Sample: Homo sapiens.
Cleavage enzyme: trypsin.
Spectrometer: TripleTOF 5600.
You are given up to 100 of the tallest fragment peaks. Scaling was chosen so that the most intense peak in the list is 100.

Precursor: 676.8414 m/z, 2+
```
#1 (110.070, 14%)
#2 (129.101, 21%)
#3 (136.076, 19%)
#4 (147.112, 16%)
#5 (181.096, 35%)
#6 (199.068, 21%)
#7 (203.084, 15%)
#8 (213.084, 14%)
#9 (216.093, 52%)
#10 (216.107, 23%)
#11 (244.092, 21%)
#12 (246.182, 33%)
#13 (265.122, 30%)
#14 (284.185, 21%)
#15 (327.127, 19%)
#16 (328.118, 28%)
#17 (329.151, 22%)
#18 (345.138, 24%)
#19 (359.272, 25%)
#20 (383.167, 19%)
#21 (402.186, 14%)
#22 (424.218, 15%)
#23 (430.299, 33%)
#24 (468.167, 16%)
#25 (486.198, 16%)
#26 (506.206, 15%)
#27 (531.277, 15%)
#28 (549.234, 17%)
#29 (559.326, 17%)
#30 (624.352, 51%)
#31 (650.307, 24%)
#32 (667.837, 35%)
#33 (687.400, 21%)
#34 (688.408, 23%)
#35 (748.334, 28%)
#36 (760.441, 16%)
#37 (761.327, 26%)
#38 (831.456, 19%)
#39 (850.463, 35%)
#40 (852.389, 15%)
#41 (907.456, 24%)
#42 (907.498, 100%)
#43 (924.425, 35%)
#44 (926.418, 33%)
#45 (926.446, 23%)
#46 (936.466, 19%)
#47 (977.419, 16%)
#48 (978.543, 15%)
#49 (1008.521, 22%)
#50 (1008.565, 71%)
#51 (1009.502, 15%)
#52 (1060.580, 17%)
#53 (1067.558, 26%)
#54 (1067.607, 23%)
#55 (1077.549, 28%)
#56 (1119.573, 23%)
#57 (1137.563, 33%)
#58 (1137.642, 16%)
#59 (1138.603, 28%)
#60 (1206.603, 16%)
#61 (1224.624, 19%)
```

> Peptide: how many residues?
It has 12 residues.

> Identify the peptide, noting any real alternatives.
TNETGYQEAIVK [confident]

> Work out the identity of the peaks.
147.112 → y1
246.182 → y2
359.272 → y3
430.299 → y4
687.400 → y6
850.463 → y7
907.498 → y8
1008.521 → y9
1137.563 → y10
345.138 → b3
129.101 → y1-H2O
1119.573 → y10-H2O
199.068 → b2-NH3
327.127 → b3-H2O
328.118 → b3-NH3
667.837 → precursor-H2O++
136.076 → imm. Y

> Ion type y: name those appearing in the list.
y1, y2, y3, y4, y6, y7, y8, y9 and y10.